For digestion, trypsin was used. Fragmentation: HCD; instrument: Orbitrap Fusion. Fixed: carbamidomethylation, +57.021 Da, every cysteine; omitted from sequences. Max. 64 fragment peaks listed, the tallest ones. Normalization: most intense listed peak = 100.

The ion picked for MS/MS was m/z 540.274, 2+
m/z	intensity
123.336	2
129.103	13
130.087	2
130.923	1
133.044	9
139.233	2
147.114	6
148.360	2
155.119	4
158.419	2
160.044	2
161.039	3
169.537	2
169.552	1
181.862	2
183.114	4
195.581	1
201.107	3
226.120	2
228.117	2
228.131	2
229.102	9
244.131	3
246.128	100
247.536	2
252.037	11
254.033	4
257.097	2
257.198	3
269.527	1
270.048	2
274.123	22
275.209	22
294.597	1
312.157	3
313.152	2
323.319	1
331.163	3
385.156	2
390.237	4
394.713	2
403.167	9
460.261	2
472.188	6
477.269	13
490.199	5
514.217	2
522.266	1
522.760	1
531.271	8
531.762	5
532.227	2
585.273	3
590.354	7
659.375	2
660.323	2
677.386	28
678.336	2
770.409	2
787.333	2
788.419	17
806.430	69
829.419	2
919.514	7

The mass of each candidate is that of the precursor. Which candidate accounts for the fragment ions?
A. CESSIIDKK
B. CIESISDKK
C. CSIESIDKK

Answer: B

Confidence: 0.99
Assignments: 147.11 y1 +K; 275.21 y2 +K; 390.24 y3 +D; 477.27 y4 +S; 590.35 y5 +I; 677.39 y6 +S; 806.43 y7 +E; 919.51 y8 +I; 460.26 y8(2+); 274.12 b2 +CI; 403.17 b3 +E; 490.20 b4 +S; 129.10 y1-H2O; 130.09 y1-NH3; 257.20 y2-H2O; 659.38 y6-H2O; 788.42 y7-H2O; 394.71 y7-H2O(2+); 385.16 b3-H2O; 472.19 b4-H2O; 585.27 b5-H2O; 787.33 b7-H2O; 133.04 a1; 246.13 a2; 531.27 p-H2O(2+); 531.76 p-NH3(2+); 244.13 internal DK; 313.15 internal SDK-H2O; 331.16 internal SDK